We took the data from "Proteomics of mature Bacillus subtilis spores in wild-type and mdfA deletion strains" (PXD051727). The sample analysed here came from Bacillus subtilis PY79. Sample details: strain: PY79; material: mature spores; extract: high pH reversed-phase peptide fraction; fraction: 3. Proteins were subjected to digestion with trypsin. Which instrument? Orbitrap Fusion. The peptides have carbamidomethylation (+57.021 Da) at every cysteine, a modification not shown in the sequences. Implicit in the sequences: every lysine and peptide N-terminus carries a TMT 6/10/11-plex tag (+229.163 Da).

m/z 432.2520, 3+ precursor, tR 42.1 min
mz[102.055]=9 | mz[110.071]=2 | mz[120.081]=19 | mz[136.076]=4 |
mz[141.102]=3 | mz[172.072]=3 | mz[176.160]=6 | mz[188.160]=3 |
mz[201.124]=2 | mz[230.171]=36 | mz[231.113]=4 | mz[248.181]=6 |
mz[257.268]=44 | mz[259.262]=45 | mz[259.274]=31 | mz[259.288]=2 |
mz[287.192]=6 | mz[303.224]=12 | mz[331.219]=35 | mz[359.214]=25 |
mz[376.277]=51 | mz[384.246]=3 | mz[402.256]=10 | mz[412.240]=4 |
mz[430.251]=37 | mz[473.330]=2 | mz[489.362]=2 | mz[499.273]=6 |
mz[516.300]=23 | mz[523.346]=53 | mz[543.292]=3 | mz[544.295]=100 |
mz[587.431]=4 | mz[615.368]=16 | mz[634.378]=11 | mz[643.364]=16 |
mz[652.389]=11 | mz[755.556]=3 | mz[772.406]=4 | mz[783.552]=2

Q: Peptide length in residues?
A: Its length is 7 residues.

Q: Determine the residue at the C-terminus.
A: Lysine (K).

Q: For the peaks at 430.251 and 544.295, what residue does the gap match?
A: Here the gap is 114.044, a match for asparagine (N) with its residue mass of 114.043.

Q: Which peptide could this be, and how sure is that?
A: EANVEFK
Reliability: firm, 99%

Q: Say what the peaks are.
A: 544.295 b3; 523.346 y2; 376.277 y1; 430.251 b2; 230.171 tag ion; 331.219 a1; 359.214 b1; 516.300 a3; 120.081 immonium F; 615.368 a4; 643.364 b4; 652.389 y3; 634.378 y3-H2O; 402.256 a2; 102.055 immonium E; 412.240 b2-H2O; 772.406 b5

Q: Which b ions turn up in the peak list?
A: b1, b2, b3, b4 and b5.

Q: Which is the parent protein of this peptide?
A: Large ribosomal subunit protein uL10 (rplJ, P42923), residues 47 to 53.

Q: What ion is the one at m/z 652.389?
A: The signal at m/z 652.389 is annotated y3: the last 3 residues (EFK), charge 1+.